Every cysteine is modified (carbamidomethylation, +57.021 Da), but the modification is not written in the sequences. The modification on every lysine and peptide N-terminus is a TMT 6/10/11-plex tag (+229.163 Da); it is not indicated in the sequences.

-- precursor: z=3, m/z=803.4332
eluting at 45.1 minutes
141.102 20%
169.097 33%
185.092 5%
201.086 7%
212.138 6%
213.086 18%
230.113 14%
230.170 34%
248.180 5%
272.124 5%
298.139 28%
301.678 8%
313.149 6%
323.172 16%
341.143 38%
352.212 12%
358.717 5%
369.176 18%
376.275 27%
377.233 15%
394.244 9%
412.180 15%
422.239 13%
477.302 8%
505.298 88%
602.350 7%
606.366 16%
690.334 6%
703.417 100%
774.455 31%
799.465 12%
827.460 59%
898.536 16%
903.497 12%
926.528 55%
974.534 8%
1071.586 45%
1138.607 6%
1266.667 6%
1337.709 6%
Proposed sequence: FQPPQVPDQAPAEAPTEK
How sure: very high, 99%
Next best: -
Modifications: only the fixed ones
Molecular formula: C103[13C]8H172N24[15N]2O33
Calculated monoisotopic mass: 2407.2789 Da
Mass error: -0.5 ppm
Cleavages seen: 13 of 17
Protein match: Ribosomal RNA-processing protein 8 (RRP8, O43159)
Protein positions: 202-219
Species: Homo sapiens
Order not shown by the fragments: F1-Q2, P4-Q5, P7-D8, T16-E17
Marked peaks: int AP-CO at 141.102; int AP at 169.097; int PD-CO at 185.092; int AE at 201.086; int PD at 213.086; whole tag at 230.170; int AEA at 272.124; int PAE at 298.139; int QPP at 323.172; int PDQ at 341.143; y4++ at 352.212; int APAE at 369.176; y1 at 376.275; int PDQA at 412.180; int PPQV at 422.239; a2 at 477.302; b2 at 505.298; b3 at 602.350; y3 at 606.366; y4 at 703.417; y5 at 774.455; a5 at 799.465; b5 at 827.460; a6 at 898.536; y6 at 903.497; b6 at 926.528; y7 at 974.534; y8 at 1071.586; b8 at 1138.607; b9 at 1266.667; b10 at 1337.709

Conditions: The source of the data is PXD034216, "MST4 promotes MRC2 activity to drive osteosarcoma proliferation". Origin (species): Homo sapiens. Sample details: strain: SaOS-2; material: osteosarcoma cells; tmt mix: MST4 overexpression and empty vector control, three replicates each. Enzyme used for proteolysis: trypsin. Instrument = Orbitrap Fusion; fragmentation = HCD.